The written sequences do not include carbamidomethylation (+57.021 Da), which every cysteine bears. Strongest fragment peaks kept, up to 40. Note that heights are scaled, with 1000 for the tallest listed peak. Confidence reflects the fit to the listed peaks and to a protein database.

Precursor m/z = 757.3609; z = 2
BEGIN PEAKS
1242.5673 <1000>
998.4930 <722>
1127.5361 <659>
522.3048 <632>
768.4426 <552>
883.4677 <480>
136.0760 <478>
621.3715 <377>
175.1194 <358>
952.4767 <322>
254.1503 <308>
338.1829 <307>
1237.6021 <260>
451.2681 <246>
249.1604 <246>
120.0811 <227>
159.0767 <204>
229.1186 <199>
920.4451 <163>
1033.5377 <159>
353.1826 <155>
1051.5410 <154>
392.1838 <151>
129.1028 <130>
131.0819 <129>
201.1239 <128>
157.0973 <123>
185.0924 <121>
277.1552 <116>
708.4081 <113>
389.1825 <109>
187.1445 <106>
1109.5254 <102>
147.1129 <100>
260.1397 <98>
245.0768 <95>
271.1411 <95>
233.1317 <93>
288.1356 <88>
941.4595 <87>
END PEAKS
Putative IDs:
- GTLDEDDFVALYR: confident, 99%
Explained intensity: 74%
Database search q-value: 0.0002
Protein match: Acireductone dioxygenase (Fe(2+)-requiring) (Tb04.5D20.430, Q57UT9)
Location: 225-237
Protein's organism: Trypanosoma brucei
Neutral mass: 1512.707 Da
Residues whose order the peaks leave open: G1-T2
Ion assignments: 175.12 [y1], 338.18 [y2], 451.27 [y3], 522.30 [y4], 621.37 [y5], 768.44 [y6], 883.47 [y7], 998.49 [y8], 1127.54 [y9], 1242.57 [y10], 159.08 [b2], 1109.53 [y9-H2O], 254.15 [b3-H2O], 131.08 [a2], 201.12 [internal-LD-CO], 229.12 [internal-LD], 245.08 [internal-DE], 249.16 [internal-LY-CO], 277.16 [internal-LY], 120.08 [immonium F], 136.08 [immonium Y]

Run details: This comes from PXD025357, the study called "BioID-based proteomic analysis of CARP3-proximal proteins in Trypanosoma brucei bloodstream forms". The sample material stems from Trypanosoma brucei. Recorded for this sample: material: cells; time: bloodstream form. The digestion used trypsin. Measurements were performed with Q Exactive as the instrument. Multiply charged fragments may be listed at their singly charged m/z, since the data were charge-deconvoluted.